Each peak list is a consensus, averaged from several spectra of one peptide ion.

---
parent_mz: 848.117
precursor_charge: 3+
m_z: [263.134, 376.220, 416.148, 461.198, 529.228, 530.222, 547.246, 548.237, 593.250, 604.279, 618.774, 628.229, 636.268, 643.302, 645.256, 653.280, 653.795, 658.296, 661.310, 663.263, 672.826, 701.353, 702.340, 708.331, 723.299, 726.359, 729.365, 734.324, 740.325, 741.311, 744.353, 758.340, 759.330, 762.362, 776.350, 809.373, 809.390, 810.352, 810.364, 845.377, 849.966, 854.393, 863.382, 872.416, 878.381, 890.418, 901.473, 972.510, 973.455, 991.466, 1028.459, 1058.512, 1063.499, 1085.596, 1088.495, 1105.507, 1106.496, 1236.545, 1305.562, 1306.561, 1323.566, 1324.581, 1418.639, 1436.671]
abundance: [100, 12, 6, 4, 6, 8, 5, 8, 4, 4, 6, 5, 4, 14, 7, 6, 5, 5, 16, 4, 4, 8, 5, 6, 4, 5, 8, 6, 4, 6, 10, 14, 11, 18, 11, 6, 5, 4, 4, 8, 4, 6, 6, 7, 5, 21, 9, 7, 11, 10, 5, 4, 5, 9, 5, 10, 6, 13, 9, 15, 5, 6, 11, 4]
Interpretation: VASVNLC(cam)SNITGQILASLVM(ox)NPPK
Reliability: good
Modified residues: carbamidomethylation on C7 and oxidation on M20
Monoisotopic mass: 2541.3295 Da
Explained intensity: 9%
Order not shown by the fragments: V1-C7, S8-I10, T11-I14, S17-L18, V19-K24
Peaks accounted for: y6+ at 701.353; y8+ at 901.473; y9+ at 972.510; y10+ at 1085.596; b7+ at 744.353; b10+ at 1058.512; b7-H2O+ at 726.359

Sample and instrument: The analysed material came from Zea mays. Fragment ions were generated by CID.